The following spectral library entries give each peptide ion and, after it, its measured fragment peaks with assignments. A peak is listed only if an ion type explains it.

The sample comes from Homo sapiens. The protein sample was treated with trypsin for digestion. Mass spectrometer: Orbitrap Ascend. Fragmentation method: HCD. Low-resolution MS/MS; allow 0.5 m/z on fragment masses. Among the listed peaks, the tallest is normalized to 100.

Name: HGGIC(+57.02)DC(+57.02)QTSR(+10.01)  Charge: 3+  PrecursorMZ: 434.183
185.1 49% = y1
195.1 37% = b2
365.2 100% = b4
373.2 73% = y3
501.3 55% = y4
640.3 50% = b6
661.4 38% = y5
Certainty: secure

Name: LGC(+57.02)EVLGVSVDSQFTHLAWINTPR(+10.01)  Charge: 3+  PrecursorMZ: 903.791
185.1 19% = y1
331.1 23% = b3
460.2 24% = b4
497.3 19% = y4
531.3 18% = a5
559.3 35% = b5 or y9(2+)
610.4 22% = y5
791.3 62% = y13(2+)
796.5 36% = y6
848.4 17% = y14(2+)
867.5 54% = y7
941.5 67% = y16(2+)
980.6 28% = y8
991.0 22% = y17(2+)
1019.5 100% = y18(2+)
1076.2 72% = y19(2+)
1117.6 37% = y9
1125.7 18% = y20(2+)
1190.2 17% = y21(2+)
1218.7 32% = y10
1344.7 19% = b13
1365.7 22% = y11
1695.8 13% = y14
Certainty: secure

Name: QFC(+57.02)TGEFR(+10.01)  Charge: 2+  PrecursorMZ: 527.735
120.1 12% = imm. F
185.2 12% = y1
248.1 9% = a2
258.1 9% = b2-H2O
332.1 28% = y2
390.2 5% = y6(2+)
419.2 6% = b3-NH3
436.1 8% = b3
461.3 7% = y3
518.5 100% = p-H2O(2+)
619.4 53% = y5
705.3 10% = b6-H2O
779.4 49% = y6
926.5 8% = y7
Certainty: secure

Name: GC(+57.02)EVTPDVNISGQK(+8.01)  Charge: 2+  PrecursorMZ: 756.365
218.1 19% = b2
340.1 10% = y3
347.1 30% = b3
427.2 28% = y4
654.5 17% = y6
747.6 11% = p-H2O(2+)
753.4 17% = y7
965.6 100% = y9
1066.6 37% = y10
1165.7 21% = y11
Certainty: secure